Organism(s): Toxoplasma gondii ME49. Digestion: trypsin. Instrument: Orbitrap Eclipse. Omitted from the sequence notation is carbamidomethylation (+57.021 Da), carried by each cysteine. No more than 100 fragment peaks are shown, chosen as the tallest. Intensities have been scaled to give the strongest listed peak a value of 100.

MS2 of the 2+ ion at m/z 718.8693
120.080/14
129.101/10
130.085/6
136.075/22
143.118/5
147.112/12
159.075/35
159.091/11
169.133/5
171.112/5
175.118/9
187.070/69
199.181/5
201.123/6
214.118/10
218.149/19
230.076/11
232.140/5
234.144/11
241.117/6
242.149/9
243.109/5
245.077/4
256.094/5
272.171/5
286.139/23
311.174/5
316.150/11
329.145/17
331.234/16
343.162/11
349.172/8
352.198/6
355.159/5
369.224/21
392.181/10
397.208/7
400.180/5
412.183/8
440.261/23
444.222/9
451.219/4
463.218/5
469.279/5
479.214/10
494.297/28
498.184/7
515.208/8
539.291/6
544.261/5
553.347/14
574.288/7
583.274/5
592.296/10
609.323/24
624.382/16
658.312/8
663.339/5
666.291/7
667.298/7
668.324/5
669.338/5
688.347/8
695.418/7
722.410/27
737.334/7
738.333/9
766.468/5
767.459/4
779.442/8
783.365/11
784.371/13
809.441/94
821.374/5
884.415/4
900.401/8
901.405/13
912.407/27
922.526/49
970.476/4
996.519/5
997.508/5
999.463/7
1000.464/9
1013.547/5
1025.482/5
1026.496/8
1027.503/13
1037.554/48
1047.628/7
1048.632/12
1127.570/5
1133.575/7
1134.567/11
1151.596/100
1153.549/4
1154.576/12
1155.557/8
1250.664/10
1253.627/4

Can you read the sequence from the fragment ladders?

Precursor at m/z 718.8693 and 2+, hence neutral mass 1435.724 Da.

The y ladder begins at 19.018 (water plus a proton) and is read from the C-terminus:
y1 147.112: +128.094 = K
y2 218.149: +71.037 = A
y3 331.234: +113.085 = L/I
y4 494.297: +163.063 = Y
y5 609.323: +115.026 = D
y6 722.410: +113.087 = L/I
y7 809.441: +87.031 = S
y8 922.526: +113.085 = L/I
y9 1037.554: +115.028 = D
y10 1151.596: +114.042 = N
y11 1250.664: +99.068 = V
Last y ion to whole peptide (MH+): 186.07 = a gap that fits W, or A + D, or E + G (order open)

b ions: N-terminus first, starting mass one proton (1.007):
b? 187.070: +186.063 = a gap that fits W, or A + D, or E + G (order open)
b? 286.139: +99.069 = V
b? 400.180: +114.041 = N
b? 515.208: +115.028 = D

Putting the steps together: [gap 186.063]VNDLSLDYLAK. This is not a full sequence. L = Leu or Ile.

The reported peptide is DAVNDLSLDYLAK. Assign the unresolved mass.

The gap of 186.063 is DA, calculated 186.064.
The whole peptide comes to 1435.719 Da, against 1435.724 measured.

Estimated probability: 0.99
What each peak is: 147.112 [y1]; 218.149 [y2]; 331.234 [y3]; 494.297 [y4]; 609.323 [y5]; 722.410 [y6]; 809.441 [y7]; 922.526 [y8]; 1037.554 [y9]; 1151.596 [y10]; 1250.664 [y11]; 187.070 [b2]; 286.139 [b3]; 400.180 [b4]; 515.208 [b5]; 129.101 [y1-H2O]; 130.085 [y1-NH3]; 201.123 [y2-NH3]; 592.296 [y5-NH3]; 1133.575 [y10-H2O]; 1134.567 [y10-NH3]; 498.184 [b5-NH3]; 159.075 [a2]; 143.118 [int(AV-CO)]; 171.112 [int(AV)]; 214.118 [int(VN)]; 230.076 [int(ND)]; 316.150 [int(DLS)]; 329.145 [int(VND)]; 343.162 [int(NDL)]; 392.181 [int(LDY)]; 463.218 [int(DYLA)]; 479.214 [int(SLDY)]; 136.075 [immonium Y]
Likely interfering peptide: LLNQPNVYALGDCAAIAPPR/3 at m/z 718.38, with 175.118 [y1]; 272.171 [y2]; 369.224 [y3]; 440.261 [y4]; 469.279 [b4]; 553.347 [y5]; 624.382 [y6]; 695.418 [y7]; 779.442 [b7]; 970.476 [y9]; 1013.547 [b9]; 1027.503 [y10]